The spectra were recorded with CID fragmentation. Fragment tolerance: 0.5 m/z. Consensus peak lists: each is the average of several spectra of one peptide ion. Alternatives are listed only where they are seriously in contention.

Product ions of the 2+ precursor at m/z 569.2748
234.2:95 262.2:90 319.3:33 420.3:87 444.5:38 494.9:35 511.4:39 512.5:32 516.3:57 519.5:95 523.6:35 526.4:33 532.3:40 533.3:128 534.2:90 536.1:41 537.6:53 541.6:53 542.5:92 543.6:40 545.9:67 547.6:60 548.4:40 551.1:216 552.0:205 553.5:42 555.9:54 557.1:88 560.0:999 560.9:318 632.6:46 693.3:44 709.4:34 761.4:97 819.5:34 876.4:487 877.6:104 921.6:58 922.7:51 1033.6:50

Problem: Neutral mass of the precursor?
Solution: 1136.535 Da, the result of (m/z minus 1.00728) times 2.

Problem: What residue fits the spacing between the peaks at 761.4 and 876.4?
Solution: The step is 115.0; aspartate (D) has residue mass 115.0 and matches it.

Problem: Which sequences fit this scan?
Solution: NFDEIVTGDK, confident, 99%

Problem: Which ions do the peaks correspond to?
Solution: 234.2 is a2; 262.2 is b2 or y2; 319.3 is y3; 420.3 is y4; 519.5 is y5; 560.0 is precursor-H2O++; 632.6 is y6; 761.4 is y7; 819.5 is b7; 876.4 is y8; 877.6 is y8 M+1

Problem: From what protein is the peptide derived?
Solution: Translation initiation factor IF-2, mitochondrial (SPBC1271.15c, O59683), residues 664 to 673.

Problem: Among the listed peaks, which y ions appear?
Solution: y3, y4, y5, y6, y7 and y8.

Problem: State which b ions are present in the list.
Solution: b7.